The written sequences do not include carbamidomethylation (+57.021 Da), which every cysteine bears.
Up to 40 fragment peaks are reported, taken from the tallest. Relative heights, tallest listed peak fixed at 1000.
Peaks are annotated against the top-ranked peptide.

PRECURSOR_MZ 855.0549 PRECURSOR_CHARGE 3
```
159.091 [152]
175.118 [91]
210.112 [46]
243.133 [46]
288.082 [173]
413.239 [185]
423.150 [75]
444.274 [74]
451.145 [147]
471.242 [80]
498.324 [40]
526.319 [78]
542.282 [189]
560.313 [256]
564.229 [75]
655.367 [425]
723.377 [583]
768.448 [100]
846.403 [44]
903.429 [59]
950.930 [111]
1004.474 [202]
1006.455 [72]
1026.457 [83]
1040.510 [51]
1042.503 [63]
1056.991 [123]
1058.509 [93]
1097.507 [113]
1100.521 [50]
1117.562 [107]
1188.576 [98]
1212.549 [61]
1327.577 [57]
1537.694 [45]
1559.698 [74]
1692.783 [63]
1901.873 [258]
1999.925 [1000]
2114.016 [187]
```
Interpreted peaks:
y1	175.12
y5	560.31
y6	723.38
y9	1097.51
y10	1212.55
y13	1559.70
y16^2+	950.93
y17	1999.93
b3	288.08
b4	451.15
b5	564.23
b9	1004.47
a4	423.15
imm(W)	159.09
Candidates:
#1 DGDYIVNVQPIDDGWMYGTVQR, carrying a sodium ion in place of a proton (+21.982 Da) at an undetermined site [high]
From protein: Nebulette (NEBL, O76041); Protein positions: 977-998; Species: Homo sapiens

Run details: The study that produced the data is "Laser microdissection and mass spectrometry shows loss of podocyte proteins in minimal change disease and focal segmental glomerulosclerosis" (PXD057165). The sample under study is from Homo sapiens. Recorded for this sample: material: kidney glomeruli (laser-microdissected, FFPE biopsy); clinical group: membranous nephropathy. The protein sample was treated with trypsin for digestion. Acquisition was done on Q Exactive.